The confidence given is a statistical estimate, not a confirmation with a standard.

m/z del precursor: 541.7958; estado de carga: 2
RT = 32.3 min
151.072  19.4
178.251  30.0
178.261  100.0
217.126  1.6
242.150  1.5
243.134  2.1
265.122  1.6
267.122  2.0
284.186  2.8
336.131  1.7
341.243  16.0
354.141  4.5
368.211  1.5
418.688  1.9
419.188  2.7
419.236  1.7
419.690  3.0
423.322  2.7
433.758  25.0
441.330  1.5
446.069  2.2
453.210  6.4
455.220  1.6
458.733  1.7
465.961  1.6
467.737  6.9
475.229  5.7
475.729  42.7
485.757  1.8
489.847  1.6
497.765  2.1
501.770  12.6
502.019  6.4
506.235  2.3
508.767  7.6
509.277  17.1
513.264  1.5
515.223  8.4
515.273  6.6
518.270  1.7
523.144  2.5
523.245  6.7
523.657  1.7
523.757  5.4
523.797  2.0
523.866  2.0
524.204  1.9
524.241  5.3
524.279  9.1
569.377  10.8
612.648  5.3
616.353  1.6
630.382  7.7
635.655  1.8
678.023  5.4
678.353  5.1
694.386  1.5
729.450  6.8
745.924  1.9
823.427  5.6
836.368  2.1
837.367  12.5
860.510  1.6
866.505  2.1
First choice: SEHVKLEQL (good)
Mods: none
Elemental formula: C47H79N13O16
Theoretical neutral mass: 1081.5768 Da
Precursor error: +0.3 ppm
Share of listed intensity explained: 15%
Cleavages seen: 5 of 8
Protein's organism: Homo sapiens
Measured neutral mass: 1081.577 Da
Interpreted peaks: 242.150: y2-H2O, 243.134: y2-NH3, 336.131: b3-H2O, 354.141: b3, 433.758: y7 2+, 453.210: b4, 467.737: b8-NH3 2+, 630.382: y5, 694.386: b6, 729.450: y6, 823.427: b7, 866.505: y7

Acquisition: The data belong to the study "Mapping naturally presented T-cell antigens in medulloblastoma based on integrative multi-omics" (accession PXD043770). Species of origin: Homo sapiens. Sample details: material: brain tumor tissue; clinical group: medulloblastoma; extract: HLA class I immunoprecipitation (W6/32). Prep note: protease digestion skipped. Which instrument and fragmentation? Orbitrap Fusion Lumos and CID.